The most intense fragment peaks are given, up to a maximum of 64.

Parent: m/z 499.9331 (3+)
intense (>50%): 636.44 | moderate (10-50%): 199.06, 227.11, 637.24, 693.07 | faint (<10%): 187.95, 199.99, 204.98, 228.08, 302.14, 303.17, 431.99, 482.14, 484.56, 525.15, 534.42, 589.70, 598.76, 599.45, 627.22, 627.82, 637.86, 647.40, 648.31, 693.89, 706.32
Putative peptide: ILGGHLDAKGSFPW
Confidence in the match: 99%
Modified residues: none
Elemental formula: C71H104N18O18
Error: -0.1 ppm
Explained intensity: 72%
Bond coverage: 6 of 13
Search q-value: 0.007
Measured neutral mass: 1496.777 Da
Peak labels:
a2 199.06
b2 227.11
y2 302.14
b10(2+) 482.14
y12(2+) 636.44
b13(2+) 647.40
y13(2+) 693.07
b7 706.32

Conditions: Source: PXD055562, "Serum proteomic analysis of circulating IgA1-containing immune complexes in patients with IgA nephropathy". The sample originates from Homo sapiens. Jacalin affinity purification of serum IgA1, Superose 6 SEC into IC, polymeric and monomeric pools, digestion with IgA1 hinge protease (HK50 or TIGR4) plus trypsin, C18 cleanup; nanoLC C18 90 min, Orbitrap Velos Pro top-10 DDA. The sample: material: blood serum; extract: polymeric IgA1 fraction. The digesting enzyme was trypsin. Acquisition instrument: LTQ Orbitrap Velos. MS2 resolution: low (0.5 m/z tolerance).